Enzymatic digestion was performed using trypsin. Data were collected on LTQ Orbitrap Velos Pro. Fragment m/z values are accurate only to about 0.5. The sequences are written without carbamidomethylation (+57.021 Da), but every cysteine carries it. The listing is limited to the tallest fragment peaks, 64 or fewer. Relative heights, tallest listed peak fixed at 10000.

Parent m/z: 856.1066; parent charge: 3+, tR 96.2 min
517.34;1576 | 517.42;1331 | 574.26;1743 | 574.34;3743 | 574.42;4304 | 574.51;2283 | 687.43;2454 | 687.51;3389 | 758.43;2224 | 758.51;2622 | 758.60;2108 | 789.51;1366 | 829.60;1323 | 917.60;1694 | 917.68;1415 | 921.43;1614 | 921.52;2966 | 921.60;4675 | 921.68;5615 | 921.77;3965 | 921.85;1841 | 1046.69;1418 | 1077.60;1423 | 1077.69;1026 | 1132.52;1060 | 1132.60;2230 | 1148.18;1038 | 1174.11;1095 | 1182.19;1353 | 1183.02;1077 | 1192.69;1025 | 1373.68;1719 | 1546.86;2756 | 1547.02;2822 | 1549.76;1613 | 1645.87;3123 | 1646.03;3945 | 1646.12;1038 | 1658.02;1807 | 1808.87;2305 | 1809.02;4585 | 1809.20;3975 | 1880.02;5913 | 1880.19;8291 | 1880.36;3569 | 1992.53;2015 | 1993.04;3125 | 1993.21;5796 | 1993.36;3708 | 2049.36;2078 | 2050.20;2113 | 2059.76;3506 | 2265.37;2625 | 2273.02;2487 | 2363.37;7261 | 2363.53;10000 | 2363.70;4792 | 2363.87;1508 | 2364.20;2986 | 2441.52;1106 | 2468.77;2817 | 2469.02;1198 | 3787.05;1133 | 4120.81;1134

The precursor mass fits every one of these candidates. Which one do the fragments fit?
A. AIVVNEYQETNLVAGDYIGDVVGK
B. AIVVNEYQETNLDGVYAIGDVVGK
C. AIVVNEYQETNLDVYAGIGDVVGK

Option: B; peptide: AIVVNEYQETNLDGVYAIGDVVGK. In terms of matched b and y ions, the counts are 11 for A, 17 for B and 12 for C.

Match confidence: 99%
Interpreted peaks: y5 (517.34), y6 (574.42), y7 (687.51), y8 (758.51), b7 (789.51), b8 (917.60), y9 (921.68), b9 (1046.69), y11 (1077.60), b21(2+) (1132.60), b22(2+) (1182.19), y12 (1192.69), b14 (1547.02), b15 (1646.03), b16 (1809.02), b17 (1880.19), b18 (1993.21), y21-H2O (2265.37), b22 (2363.53)